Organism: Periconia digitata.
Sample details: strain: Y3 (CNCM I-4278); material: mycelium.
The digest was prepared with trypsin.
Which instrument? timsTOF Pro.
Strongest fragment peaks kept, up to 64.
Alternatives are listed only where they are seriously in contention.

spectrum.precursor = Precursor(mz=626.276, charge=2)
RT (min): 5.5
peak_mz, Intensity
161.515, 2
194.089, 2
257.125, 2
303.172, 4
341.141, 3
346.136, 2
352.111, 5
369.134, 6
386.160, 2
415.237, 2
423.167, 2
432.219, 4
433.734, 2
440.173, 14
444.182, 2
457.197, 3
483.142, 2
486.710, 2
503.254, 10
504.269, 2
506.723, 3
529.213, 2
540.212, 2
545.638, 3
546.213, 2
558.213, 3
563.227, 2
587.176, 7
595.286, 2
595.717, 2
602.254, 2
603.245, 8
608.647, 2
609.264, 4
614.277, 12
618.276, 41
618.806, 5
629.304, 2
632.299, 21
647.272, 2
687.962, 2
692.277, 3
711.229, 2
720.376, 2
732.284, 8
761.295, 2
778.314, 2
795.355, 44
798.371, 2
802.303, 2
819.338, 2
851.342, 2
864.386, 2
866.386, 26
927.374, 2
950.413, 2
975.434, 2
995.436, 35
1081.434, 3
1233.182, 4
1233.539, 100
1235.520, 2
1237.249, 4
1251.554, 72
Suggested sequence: QQEAYEAEQR (confidence 99%)
PTMs: none
Theoretical neutral mass: 1250.5527 Da
Intensity explained: 52%
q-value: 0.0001
Source protein: Cytoskeleton assembly control protein (PDIGIT_LOCUS8702, A0A9W4UFQ7)
Measured neutral mass: 1250.537 Da
Residues the ladder does not order: Q9-R10
Fragment annotation: b2 257.13; y2 303.17; b3-17 369.13; b3 386.16; y3 432.22; b4-17 440.17; b4 457.20; y4 503.25; b5-18 602.25; b5-17 603.25; y5-18 614.28; y5 632.30; b6-17 732.28; y6 795.36; y7 866.39; y8 995.44; prec 1251.55